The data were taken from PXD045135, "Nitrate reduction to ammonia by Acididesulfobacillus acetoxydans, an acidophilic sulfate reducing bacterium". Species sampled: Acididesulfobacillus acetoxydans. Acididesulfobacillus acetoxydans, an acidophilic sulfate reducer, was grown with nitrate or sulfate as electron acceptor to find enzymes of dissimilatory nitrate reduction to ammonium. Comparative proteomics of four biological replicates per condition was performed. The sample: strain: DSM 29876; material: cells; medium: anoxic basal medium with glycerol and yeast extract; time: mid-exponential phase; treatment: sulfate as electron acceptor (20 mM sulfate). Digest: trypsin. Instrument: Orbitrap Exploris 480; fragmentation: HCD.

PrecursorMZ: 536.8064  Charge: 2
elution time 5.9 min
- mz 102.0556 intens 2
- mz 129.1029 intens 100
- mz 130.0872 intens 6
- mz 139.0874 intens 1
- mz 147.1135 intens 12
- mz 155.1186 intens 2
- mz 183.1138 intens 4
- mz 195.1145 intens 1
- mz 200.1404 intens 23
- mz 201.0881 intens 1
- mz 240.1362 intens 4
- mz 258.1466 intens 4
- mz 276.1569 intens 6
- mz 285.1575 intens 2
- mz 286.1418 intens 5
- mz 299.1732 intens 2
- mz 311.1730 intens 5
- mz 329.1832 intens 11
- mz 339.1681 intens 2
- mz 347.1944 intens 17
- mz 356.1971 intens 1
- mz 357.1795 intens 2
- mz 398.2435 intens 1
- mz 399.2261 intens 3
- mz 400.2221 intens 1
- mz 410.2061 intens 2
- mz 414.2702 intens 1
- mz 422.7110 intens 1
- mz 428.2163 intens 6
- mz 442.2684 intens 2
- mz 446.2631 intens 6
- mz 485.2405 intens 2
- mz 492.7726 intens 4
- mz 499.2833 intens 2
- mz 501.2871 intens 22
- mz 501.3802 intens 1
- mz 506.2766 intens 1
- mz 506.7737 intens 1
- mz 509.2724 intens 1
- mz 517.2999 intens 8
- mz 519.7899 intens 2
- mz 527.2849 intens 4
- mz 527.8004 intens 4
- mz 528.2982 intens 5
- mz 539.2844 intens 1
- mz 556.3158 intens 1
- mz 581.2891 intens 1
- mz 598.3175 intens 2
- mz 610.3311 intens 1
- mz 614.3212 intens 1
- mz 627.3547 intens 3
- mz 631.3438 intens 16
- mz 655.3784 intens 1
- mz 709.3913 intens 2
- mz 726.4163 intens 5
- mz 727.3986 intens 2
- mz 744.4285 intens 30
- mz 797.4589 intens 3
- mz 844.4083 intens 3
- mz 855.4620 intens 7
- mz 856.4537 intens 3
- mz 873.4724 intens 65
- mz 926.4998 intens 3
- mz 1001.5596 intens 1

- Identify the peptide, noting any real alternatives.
  AKELNAVAEK (confident, 99%)

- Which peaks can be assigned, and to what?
  102.0556 → imm(E)
129.1029 → y1-H2O
130.0872 → y1-NH3
147.1135 → y1
183.1138 → b2-NH3
200.1404 → b2
201.0881 → internal AE
258.1466 → y2-H2O
276.1569 → y2
285.1575 → internal NAV
299.1732 → internal LNA
311.1730 → b3-H2O
329.1832 → b3
339.1681 → internal ELN-H2O
347.1944 → y3
356.1971 → internal NAVA
357.1795 → internal ELN
398.2435 → internal LNAV
414.2702 → a4
428.2163 → internal ELNA
442.2684 → b4
446.2631 → y4
492.7726 → y9-NH3²⁺
501.2871 → y9²⁺
517.2999 → y5
527.8004 → precursor-H2O²⁺
528.2982 → precursor-NH3²⁺
539.2844 → b5-NH3
556.3158 → b5
614.3212 → y6-NH3
627.3547 → b6
631.3438 → y6
709.3913 → b7-NH3
726.4163 → b7
727.3986 → y7-NH3
744.4285 → y7
797.4589 → b8
855.4620 → y8-H2O
873.4724 → y8
926.4998 → b9
1001.5596 → y9

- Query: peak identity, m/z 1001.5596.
  Peak m/z 1001.5596 -> y9: the last 9 residues (KELNAVAEK), charge 1+.